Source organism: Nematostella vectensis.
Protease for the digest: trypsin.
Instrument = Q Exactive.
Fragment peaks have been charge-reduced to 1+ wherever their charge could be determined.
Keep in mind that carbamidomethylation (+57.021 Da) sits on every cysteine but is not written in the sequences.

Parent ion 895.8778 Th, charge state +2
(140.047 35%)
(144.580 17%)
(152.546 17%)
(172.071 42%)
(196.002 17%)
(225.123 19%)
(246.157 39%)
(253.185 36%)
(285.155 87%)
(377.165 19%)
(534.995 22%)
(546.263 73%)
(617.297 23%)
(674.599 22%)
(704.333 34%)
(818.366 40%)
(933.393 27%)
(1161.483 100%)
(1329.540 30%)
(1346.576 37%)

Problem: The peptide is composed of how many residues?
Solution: 17 residues in total.

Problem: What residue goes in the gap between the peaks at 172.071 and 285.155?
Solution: Observed 113.084, residue mass 113.084, matched to leucine or isoleucine (L/I).

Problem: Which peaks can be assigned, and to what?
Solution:
y11 1161.483
b3 285.155
y5 546.263
b2 172.071
y8 818.366
y2 246.157
y13 1346.576
y7 704.333
y13-NH3 1329.540
y9 933.393
y6 617.297

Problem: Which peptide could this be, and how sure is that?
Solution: GNLCGQNNDNSAGNEAR
Confidence: high, 99%
Alternatives: none found

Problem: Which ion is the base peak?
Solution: For m/z 1161.483, the assignment is y11: the last 11 residues (NNDNSAGNEAR), charge 1+.

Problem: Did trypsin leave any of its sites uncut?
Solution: None.

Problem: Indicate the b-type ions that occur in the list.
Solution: b2 and b3.

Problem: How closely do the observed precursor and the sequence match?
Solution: By calculation the m/z is 895.8772, which means an error of +0.7 ppm.